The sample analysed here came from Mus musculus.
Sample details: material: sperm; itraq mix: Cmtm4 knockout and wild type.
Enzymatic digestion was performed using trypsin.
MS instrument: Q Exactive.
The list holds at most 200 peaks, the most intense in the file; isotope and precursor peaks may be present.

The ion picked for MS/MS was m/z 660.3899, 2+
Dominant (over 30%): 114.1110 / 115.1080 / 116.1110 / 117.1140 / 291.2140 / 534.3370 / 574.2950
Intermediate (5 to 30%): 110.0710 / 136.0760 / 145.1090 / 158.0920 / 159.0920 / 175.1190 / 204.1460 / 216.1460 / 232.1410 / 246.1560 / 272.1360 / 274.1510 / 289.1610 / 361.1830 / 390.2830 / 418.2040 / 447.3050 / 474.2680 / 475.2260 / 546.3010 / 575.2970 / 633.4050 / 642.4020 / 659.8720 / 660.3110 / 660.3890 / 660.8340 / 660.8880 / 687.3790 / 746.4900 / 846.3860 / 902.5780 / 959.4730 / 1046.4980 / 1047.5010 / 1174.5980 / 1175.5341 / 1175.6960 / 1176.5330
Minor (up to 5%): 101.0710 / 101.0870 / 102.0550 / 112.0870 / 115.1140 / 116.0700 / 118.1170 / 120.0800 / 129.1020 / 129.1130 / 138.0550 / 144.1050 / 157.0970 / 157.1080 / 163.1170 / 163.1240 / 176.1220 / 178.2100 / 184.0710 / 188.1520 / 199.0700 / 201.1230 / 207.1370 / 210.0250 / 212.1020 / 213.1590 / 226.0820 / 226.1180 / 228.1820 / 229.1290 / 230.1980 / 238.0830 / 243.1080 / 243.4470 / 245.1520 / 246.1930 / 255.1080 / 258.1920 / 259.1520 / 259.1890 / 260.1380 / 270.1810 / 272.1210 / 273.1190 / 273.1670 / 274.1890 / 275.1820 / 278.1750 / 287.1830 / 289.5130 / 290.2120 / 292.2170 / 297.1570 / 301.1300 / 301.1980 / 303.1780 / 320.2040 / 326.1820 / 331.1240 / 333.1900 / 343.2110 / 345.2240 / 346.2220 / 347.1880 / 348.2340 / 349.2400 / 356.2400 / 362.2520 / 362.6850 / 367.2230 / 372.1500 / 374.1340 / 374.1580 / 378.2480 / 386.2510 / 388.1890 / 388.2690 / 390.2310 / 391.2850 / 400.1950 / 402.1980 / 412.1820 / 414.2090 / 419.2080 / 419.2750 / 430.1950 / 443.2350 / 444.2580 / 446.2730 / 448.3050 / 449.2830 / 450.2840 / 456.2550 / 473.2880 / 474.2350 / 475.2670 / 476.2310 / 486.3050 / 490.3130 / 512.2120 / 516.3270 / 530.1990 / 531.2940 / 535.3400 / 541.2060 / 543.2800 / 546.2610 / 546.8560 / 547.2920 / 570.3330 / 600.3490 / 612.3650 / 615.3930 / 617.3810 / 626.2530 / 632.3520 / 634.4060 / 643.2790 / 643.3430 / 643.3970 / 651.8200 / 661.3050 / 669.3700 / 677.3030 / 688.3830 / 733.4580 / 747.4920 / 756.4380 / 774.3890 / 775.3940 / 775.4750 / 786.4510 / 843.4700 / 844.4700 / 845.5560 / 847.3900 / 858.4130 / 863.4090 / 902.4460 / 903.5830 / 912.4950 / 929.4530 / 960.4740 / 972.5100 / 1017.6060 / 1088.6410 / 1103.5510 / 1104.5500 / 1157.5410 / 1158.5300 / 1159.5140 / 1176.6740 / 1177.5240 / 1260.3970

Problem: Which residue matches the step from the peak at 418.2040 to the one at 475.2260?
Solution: The residue matching the gap of 57.0220 is glycine (G), residue mass 57.0215.

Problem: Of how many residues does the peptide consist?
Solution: A total of 11 residues.

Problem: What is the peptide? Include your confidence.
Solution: [+144.1021]-SADGVIVSGVK[+144.1021]
Reliability: 99%

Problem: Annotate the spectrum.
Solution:
reporter ion: 114.1110
reporter ion: 115.1080
reporter ion: 115.1140
reporter ion: 116.1110
reporter ion: 117.1140
reporter ion 13C: 118.1170
internal GV-CO: 129.1020
tag ion: 145.1090
internal GV: 157.0970
a1: 204.1460
internal VI: 213.1590
b1: 232.1410
internal GVI: 270.1810
y1-NH3: 274.1890
a2: 275.1820
y1: 291.2140
y1 13C: 292.2170
b2: 303.1780
y2: 390.2830
y2 13C: 391.2850
b3-H2O: 400.1950
b3: 418.2040
b3 13C: 419.2080
y3: 447.3050
y3 13C: 448.3050
b4: 475.2260
b4 13C: 476.2310
y4-H2O: 516.3270
y4: 534.3370
y4 13C: 535.3400
a5: 546.3010
b5: 574.2950
b5 13C: 575.2970
y5-H2O: 615.3930
y5: 633.4050
y5 13C: 634.4060
precursor++: 660.3890
precursor++ 13C: 660.8880
b6-H2O: 669.3700
b6: 687.3790
b6 13C: 688.3830
y6: 746.4900
y6 13C: 747.4920
b7: 786.4510
y7: 845.5560
y8: 902.5780
y8 13C: 903.5830
b9-H2O: 912.4950
y9: 1017.6060
y10: 1088.6410

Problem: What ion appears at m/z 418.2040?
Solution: Peak at m/z 418.2040, assigned b3: the first 3 residues (SAD), charge 1+.

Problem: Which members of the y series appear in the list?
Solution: y1, y2, y3, y4, y5, y6, y7, y8, y9 and y10.

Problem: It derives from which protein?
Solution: Sorting nexin-6 (Snx6, Q6P8X1), residues 194 to 204.